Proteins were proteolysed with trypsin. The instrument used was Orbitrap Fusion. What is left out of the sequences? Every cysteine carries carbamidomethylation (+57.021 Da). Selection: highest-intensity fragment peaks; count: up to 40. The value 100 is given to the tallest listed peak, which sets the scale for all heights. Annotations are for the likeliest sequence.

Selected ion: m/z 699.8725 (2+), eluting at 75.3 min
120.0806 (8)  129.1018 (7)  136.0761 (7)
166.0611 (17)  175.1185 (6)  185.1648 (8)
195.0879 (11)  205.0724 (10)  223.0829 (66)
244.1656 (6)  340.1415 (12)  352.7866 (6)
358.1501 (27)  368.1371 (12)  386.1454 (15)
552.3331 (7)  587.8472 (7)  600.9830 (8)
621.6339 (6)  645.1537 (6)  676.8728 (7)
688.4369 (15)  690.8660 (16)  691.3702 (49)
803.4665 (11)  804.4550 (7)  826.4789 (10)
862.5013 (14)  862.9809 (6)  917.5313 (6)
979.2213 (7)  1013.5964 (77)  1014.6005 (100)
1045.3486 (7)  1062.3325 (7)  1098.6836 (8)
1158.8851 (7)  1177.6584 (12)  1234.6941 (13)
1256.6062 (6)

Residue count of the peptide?
A total of 12 residues.

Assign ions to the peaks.
175.1185 -> y1, 688.4369 -> y6, 803.4665 -> y7, 1013.5964 -> y9, 166.0611 -> b1, 223.0829 -> b2, 386.1454 -> b3, 205.0724 -> b2-H2O, 368.1371 -> b3-H2O, 195.0879 -> a2, 358.1501 -> a3, 690.8660 -> precursor-H2O++, 136.0761 -> imm Y

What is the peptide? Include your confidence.
* [Formyl]-HGYPIDLLLSSR | fairly high, 85%

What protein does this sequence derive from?
Flavin-containing monooxygenase 5 (Fmo5, P97872), residues 228 to 239.

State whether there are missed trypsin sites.
No site was missed.